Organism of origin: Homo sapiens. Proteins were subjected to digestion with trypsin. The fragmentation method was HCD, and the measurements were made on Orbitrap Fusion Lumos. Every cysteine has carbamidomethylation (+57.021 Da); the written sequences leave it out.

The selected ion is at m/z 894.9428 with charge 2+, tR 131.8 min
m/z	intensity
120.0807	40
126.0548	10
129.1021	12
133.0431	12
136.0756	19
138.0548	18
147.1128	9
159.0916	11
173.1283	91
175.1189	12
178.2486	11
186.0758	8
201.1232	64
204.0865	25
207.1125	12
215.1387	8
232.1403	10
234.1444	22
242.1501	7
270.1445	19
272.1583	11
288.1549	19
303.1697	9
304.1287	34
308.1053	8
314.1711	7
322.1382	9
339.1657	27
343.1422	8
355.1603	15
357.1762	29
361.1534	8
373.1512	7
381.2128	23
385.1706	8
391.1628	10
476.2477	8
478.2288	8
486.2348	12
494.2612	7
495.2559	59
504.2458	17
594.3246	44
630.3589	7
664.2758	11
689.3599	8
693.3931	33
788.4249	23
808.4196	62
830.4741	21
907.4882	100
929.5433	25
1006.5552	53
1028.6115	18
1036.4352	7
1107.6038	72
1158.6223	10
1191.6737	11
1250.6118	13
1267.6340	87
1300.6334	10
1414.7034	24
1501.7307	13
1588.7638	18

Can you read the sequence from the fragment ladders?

For precursor m/z 894.9428 and charge 2+: neutral mass 1787.871 Da.

y ladder as read from the C-terminus, with water plus a proton (19.018) as the base:
y1 147.1128: +128.0950 = K
y2 234.1444: +87.0316 = S
y3 381.2128: +147.0684 = F
y4 495.2559: +114.0431 = N
y5 594.3246: +99.0687 = V
y6 693.3931: +99.0685 = V
y7 808.4196: +115.0265 = D
y8 907.4882: +99.0686 = V
y9 1006.5552: +99.0670 = V
y10 1107.6038: +101.0486 = T
y11 1267.6340: +160.0302 = C(+57.02)
y12 1414.7034: +147.0694 = F
y13 1501.7307: +87.0273 = S
y14 1588.7638: +87.0331 = S
Mass difference, last y ion to MH+: 200.11 = possibly L/I + S, or T + V (order not shown)

The b-ion series, read from the N-terminus, with a start of 1.007 (one proton):
b2 201.1232: +200.1159 = possibly L/I + S, or T + V (order not shown)
b3 288.1549: +87.0317 = S

So far the sequence reads <gap 200.1159>SSFCTVVDVVNFSK, with masses in place of the unread parts.

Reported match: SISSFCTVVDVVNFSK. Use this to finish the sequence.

The gap of 200.1159 is SI, calculated 200.116.
Total: 1787.876 Da calculated, 1787.871 Da from the precursor.

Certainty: confident
Assignments: 907.4882 y(8); 173.1283 a(2); 1267.6340 y(11); 1107.6038 y(10); 201.1232 b(2); 808.4196 y(7); 495.2559 y(4); 1006.5552 y(9); 594.3246 y(5); 120.0807 imm. F; 304.1287 int SSF-H2O; 693.3931 y(6); 357.1762 b(4)-H2O; 1414.7034 y(12); 381.2128 y(3); 234.1444 y(2); 270.1445 b(3)-H2O; 288.1549 b(3); 1588.7638 y(14); 504.2458 b(5)-H2O; 1501.7307 y(13); 1250.6118 y(11)-NH3; 133.0431 imm. C(cam); 129.1021 y(1)-H2O; 664.2758 b(6)-H2O; 147.1128 y(1); 322.1382 int SSF; 343.1422 int CTV-H2O; 361.1534 int CTV; 308.1053 int FC; 478.2288 y(4)-NH3; 314.1711 int VVD